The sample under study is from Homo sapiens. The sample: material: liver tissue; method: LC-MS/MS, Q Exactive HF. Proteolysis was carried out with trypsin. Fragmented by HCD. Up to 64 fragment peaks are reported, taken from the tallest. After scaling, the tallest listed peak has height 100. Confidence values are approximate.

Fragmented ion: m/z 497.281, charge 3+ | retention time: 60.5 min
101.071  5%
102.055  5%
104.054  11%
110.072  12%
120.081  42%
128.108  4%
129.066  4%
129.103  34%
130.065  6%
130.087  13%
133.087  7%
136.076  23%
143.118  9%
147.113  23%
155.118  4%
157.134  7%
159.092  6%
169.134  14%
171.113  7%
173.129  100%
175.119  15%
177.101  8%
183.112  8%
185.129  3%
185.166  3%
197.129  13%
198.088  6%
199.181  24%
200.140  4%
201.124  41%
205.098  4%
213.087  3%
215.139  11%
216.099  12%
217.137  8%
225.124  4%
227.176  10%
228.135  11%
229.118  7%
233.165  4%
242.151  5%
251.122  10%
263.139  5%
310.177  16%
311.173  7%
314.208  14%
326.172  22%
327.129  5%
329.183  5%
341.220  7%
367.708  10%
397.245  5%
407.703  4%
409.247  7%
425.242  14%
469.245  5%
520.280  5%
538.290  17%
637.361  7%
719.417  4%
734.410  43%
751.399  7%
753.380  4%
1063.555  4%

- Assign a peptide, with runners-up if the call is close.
  1. SLIINTNPVEVYK 99%

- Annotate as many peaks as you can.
  102.055 -> imm. E | 129.103 -> y1-H2O | 130.087 -> y1-NH3 | 136.076 -> imm. Y | 147.113 -> y1 | 169.134 -> internal PV-CO | 173.129 -> a2 | 183.112 -> b2-H2O | 197.129 -> internal PV | 198.088 -> internal NT-H2O | 199.181 -> internal LI-CO | 200.140 -> internal IN-CO | 201.124 -> b2 | 216.099 -> internal NT | 227.176 -> internal LI | 228.135 -> internal IN | 229.118 -> internal VE | 263.139 -> internal VY | 310.177 -> y2 | 311.173 -> internal NPV | 314.208 -> b3 | 326.172 -> internal PVE | 329.183 -> internal INT | 341.220 -> internal IIN | 367.708 -> y6++ | 409.247 -> y3 | 425.242 -> internal PVEV | 520.280 -> y4-H2O | 538.290 -> y4 | 637.361 -> y5 | 734.410 -> y6 | 1063.555 -> y9

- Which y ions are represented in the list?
  y1, y2, y3, y4, y5, y6 and y9.